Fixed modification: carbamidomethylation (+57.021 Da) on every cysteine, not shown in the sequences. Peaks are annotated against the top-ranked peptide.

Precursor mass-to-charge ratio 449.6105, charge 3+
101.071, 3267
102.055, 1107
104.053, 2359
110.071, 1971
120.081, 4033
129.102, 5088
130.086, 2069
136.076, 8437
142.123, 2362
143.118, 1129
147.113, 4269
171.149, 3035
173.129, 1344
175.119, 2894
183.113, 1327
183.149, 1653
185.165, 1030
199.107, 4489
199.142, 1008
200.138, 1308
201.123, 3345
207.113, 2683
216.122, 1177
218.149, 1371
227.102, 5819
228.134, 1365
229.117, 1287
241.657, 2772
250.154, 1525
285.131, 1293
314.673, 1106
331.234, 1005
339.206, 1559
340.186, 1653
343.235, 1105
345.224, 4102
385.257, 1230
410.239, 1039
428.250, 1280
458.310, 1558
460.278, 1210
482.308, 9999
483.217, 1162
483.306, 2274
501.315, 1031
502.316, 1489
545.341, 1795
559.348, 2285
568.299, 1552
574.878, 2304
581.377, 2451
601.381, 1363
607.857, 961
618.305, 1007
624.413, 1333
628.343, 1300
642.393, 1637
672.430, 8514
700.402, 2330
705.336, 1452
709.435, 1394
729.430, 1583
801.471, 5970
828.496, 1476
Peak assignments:
- imm Q, 101.071
- y1, 175.119
- a2, 200.138
- b2, 228.134
- y4²⁺, 241.657
- y3, 385.257
- b4-H2O, 410.239
- b4, 428.250
- y4, 482.308
- y9-NH3²⁺, 501.315
- y5, 581.377
- y6, 709.435
ID: LNTVPIQVPPLR
Reliability: 0.99
Elemental formula: C62H107N17O16
Precursor mass error: +1.1 ppm
Cleavages seen: 7 of 11
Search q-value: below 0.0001
Measured neutral mass: 1345.810 Da

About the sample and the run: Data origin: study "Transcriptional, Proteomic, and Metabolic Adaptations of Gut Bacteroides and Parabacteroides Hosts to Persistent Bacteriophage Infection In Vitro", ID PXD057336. Protease: trypsin. Spectra were recorded on Orbitrap Exploris 480 using HCD fragmentation.